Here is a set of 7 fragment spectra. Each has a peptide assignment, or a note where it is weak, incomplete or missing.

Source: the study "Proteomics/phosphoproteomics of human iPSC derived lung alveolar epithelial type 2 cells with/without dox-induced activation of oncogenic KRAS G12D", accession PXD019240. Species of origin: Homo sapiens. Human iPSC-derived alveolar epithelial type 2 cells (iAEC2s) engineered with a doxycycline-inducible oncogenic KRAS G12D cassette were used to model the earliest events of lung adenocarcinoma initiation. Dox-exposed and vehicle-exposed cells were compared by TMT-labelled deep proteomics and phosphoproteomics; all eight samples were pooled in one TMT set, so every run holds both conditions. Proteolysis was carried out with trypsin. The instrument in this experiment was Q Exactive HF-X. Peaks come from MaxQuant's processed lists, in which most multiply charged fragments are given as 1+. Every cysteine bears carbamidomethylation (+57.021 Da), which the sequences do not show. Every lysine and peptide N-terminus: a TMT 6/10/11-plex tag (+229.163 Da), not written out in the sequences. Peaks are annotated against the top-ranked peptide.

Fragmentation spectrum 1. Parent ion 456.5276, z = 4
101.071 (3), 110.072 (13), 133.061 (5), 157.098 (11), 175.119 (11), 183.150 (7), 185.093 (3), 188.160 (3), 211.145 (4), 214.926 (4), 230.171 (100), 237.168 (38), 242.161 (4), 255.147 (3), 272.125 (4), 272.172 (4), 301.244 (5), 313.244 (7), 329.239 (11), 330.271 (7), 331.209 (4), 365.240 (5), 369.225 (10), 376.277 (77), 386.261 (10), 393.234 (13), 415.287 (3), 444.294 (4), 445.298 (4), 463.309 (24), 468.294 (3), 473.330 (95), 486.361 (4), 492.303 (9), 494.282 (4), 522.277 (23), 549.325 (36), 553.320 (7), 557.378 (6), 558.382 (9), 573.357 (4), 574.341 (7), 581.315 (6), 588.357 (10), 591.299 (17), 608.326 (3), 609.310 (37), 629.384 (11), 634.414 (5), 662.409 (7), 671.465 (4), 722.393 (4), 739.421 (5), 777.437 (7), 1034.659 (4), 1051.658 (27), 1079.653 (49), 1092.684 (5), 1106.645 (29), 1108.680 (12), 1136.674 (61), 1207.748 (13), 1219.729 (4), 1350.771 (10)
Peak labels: y_1 +K (376.277), y_2 +P (473.330), y_2²⁺ (237.168), y_3 +D (588.357), b_1 +Y (393.234), b_2 +E (522.277), b_3 +S (609.310), b_4 +L (722.393), b_5 +K (1079.653), b_6 +G (1136.674), b_8 +VD (1350.771), b_3-H2O (591.299), a_1 (365.240), a_2 (494.282), a_3 (581.315), a_5 (1051.658), a_6 (1108.680), internal GV (157.098), internal GVD (272.125), internal KG (415.287), internal SLK (558.382), internal KGVD (629.384), whole tag (230.171)
Proposed sequence: YESLKGVDPK [0.99]
Mods: only the fixed ones
Chemical formula: C75[13C]12H142N15[15N]3O23
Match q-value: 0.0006

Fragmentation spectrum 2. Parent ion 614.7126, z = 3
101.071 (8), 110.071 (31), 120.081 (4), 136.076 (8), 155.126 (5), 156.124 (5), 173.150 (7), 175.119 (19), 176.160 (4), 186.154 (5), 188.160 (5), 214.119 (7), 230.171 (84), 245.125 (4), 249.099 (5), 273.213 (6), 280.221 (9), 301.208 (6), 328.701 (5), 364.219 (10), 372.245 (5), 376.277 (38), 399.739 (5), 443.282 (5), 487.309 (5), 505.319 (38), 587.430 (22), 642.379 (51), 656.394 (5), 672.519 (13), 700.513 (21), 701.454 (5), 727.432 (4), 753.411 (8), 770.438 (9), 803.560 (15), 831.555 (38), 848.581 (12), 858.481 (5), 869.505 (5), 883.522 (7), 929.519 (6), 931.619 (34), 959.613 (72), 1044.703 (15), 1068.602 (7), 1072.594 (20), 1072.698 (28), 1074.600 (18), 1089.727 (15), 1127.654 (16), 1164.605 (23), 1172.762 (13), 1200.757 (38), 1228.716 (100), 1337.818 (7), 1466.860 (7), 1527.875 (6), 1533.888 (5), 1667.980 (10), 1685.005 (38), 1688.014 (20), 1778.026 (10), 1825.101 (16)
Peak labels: y_1 +K (376.277), y_2 +E (505.319), y_3 +H (642.379), y_4 +Q (770.438), y_5 +L (883.522), b_1 +K (587.430), b_2 +L (700.513), b_3 +M (831.555), b_4 +Q (959.613), b_5 +L (1072.698), b_6 +Q (1200.757), b_7 +H (1337.818), b_8 +E (1466.860), y_2-H2O (487.309), y_4-NH3 (753.411), a_2 (672.519), a_3 (803.560), a_4 (931.619), a_5 (1044.703), a_6 (1172.762), immonium Q (101.071), immonium H (110.071), whole tag (230.171)
Proposed sequence: KLMQLQHEK [0.99]
Mods: only the fixed ones
Chemical formula: C74[13C]12H147N18[15N]3O20S
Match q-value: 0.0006

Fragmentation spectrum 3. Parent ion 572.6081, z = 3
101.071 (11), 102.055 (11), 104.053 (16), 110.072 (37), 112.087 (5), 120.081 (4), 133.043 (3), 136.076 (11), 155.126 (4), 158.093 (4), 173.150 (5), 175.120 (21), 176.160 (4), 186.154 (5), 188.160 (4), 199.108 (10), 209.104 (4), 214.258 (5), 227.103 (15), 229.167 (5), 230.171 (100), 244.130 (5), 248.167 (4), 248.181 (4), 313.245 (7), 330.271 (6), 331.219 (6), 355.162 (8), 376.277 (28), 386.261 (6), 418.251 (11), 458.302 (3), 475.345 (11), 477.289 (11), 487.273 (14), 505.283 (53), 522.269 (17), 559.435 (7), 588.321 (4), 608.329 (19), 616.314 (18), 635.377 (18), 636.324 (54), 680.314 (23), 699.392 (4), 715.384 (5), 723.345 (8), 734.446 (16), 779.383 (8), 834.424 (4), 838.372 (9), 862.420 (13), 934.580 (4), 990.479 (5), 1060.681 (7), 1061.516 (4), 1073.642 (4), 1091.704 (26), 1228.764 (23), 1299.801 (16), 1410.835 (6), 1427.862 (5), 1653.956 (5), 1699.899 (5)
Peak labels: y_1 +R (175.120), y_4 +PYS (522.269), y_6 +SN (723.345), y_7 +D (838.372), b_4 (680.314), b_5 +V (779.383), y_1-NH3 (158.093), b_3-CH4SO (487.273), b_4-CH4SO (616.314), b_5-CH4SO (715.384), immonium E (102.055), immonium M (104.053), immonium R-NH3 (112.087), immonium Y (136.076), whole tag (230.171)
Proposed sequence: M[Oxidation]SSEVVDSNPYSR [0.90]
Mods: oxidation on M1
Chemical formula: C68[13C]4H115N18[15N]O27S
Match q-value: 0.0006

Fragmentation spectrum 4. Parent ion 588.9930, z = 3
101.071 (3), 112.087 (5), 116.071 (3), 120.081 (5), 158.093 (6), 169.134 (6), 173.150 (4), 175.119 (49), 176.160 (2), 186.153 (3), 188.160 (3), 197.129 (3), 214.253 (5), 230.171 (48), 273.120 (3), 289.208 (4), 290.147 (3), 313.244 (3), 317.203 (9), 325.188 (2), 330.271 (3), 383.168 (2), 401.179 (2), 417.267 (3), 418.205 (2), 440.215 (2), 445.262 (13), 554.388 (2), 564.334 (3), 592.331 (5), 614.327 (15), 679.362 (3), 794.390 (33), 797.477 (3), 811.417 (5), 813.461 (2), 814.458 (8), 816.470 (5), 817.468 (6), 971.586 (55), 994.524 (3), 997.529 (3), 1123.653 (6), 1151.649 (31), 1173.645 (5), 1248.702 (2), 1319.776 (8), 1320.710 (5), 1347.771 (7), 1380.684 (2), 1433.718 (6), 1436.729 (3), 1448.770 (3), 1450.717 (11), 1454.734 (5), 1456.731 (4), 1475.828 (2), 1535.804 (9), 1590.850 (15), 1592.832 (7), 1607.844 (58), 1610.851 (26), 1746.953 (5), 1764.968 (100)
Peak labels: y_1 +R (175.119), y_2 +D (290.147), y_3 +Q (418.205), y_5 +PV (614.327), y_6 +K (971.586), y_8 +SD (1173.645), y_9 +F (1320.710), y_10 +Q (1448.770), b_1 +S (317.203), b_2 +Q (445.262), b_3 +F (592.331), b_4 +S (679.362), b_5 +D (794.390), b_6 +K (1151.649), b_7 +P (1248.702), b_8 +V (1347.771), b_9 +Q (1475.828), b_10 +D (1590.850), y_1-NH3 (158.093), y_2-NH3 (273.120), y_3-NH3 (401.179), a_1 (289.208), a_2 (417.267), a_3 (564.334), a_6 (1123.653), a_8 (1319.776), p (1764.968), internal PV-CO (169.134), internal PV (197.129), internal PVQ (325.188), internal PVQD (440.215), internal KPV (554.388), immonium Q (101.071), immonium R-NH3 (112.087), immonium F (120.081), whole tag (230.171)
Proposed sequence: SQFSDKPVQDR [0.99]
Mods: only the fixed ones
Chemical formula: C71[13C]8H127N19[15N]2O24
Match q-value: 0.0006

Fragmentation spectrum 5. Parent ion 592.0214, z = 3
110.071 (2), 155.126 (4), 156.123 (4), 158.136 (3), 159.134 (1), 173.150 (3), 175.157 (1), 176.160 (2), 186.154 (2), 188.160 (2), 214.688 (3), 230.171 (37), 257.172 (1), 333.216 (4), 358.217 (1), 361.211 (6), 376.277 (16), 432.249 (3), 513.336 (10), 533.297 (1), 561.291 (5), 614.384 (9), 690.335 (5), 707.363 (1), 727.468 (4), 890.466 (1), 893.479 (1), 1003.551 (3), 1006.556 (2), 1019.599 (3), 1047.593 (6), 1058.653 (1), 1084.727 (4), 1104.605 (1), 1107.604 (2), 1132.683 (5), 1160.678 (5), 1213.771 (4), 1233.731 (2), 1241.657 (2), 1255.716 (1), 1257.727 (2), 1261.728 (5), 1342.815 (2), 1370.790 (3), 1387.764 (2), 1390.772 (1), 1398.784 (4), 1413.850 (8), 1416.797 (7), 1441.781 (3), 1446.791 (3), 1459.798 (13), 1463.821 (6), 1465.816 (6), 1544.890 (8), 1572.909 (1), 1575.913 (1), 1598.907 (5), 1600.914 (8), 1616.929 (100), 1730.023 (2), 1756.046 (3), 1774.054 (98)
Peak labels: y_1 +K (376.277), y_2 +H (513.336), y_2²⁺ (257.172), y_3 +T (614.384), y_4 +L (727.468), y_5 +K (1084.727), y_6 +E (1213.771), y_7 +E (1342.815), y_8 +A (1413.850), b_1 +M (361.211), b_2 +A (432.249), b_3 +E (561.291), b_4 +E (690.335), b_5 +K (1047.593), b_6 +L (1160.678), b_7 +T (1261.728), b_8 +H (1398.784), a_1 (333.216), a_3 (533.297), a_5 (1019.599), a_6 (1132.683), a_7 (1233.731), a_8 (1370.790), p (1774.054), immonium H (110.071), whole tag (230.171)
Proposed sequence: MAEEKLTHK [0.99]
Mods: only the fixed ones
Chemical formula: C70[13C]12H139N16[15N]3O21S
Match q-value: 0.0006

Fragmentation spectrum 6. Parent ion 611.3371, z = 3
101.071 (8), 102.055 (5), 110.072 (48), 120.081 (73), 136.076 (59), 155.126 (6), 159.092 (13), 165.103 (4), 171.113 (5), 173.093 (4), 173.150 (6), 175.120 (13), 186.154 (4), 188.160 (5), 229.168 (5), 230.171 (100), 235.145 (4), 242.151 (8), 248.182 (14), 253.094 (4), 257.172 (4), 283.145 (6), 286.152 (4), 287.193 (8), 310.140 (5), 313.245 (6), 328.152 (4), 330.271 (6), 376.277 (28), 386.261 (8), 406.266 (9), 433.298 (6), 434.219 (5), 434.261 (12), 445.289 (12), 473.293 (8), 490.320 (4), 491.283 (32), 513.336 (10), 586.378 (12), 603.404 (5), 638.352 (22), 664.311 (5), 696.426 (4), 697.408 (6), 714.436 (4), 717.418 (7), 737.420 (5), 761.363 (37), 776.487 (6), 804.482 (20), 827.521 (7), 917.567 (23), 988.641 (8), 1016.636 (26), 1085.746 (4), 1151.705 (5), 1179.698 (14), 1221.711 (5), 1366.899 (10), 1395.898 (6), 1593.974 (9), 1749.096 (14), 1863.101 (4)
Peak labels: no ion series assigned
Proposed sequence: no peptide assigned

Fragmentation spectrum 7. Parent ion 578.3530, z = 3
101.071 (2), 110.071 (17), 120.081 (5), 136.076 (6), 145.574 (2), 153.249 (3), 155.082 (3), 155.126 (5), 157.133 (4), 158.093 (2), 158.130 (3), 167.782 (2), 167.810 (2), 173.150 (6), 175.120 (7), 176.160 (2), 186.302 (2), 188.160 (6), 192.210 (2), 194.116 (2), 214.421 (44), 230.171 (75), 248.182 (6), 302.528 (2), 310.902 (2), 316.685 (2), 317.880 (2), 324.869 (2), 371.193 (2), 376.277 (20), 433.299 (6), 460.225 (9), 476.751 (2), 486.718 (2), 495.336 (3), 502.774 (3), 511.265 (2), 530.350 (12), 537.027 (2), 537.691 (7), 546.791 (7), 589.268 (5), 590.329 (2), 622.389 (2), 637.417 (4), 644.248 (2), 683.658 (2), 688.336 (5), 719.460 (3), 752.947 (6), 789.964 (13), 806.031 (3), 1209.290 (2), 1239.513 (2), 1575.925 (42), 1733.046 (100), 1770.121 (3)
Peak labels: y_1 +K (376.277), y_7²⁺ (637.417), b_2 +DD (460.225), b_3 +E (589.268), b_4 +V (688.336), p (1733.046), immonium Q (101.071), whole tag (230.171)
Proposed sequence: DDEVAQLKK [0.40]